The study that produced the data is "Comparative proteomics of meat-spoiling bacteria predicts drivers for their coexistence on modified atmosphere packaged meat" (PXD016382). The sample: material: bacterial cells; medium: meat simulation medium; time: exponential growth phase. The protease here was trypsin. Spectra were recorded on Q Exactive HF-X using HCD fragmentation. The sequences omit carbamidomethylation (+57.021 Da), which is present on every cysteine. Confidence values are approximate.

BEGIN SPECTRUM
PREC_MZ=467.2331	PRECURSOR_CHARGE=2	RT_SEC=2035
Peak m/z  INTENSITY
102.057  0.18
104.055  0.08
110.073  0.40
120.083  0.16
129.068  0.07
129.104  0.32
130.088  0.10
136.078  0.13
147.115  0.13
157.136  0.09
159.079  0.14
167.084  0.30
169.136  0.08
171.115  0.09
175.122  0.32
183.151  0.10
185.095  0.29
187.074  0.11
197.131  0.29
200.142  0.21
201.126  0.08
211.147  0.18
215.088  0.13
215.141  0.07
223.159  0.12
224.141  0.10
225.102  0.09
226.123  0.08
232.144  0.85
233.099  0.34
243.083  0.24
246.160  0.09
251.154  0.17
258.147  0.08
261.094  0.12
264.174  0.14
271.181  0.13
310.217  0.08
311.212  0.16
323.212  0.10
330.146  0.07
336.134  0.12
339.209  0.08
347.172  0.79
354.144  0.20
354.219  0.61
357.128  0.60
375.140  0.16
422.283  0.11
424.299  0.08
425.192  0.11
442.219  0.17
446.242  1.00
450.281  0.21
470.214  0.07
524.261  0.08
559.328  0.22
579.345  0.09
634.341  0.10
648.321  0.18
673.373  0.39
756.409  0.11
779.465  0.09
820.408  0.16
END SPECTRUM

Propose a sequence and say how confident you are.
EMNIVN[Deamidated]GR
Confidence: 0.99

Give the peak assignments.
| m/z | ion |
|---|---|
| 102.057 | a1 |
| 104.055 | Imm-M |
| 175.122 | y1 |
| 232.144 | y2 |
| 233.099 | a2 |
| 243.083 | b2-H2O |
| 261.094 | b2 |
| 330.146 | y3-NH3 |
| 347.172 | y3 |
| 357.128 | b3-H2O |
| 375.140 | b3 |
| 446.242 | y4 |
| 470.214 | b4-H2O |
| 559.328 | y5 |
| 673.373 | y6 |

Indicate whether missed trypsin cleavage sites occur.
None.

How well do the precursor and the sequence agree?
Calc. m/z 467.2266, error +14.0 ppm.

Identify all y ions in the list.
y1, y2, y3, y4, y5 and y6.

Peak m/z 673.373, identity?
m/z 673.373 is y6: the last 6 residues (NIVNGR), charge 1+.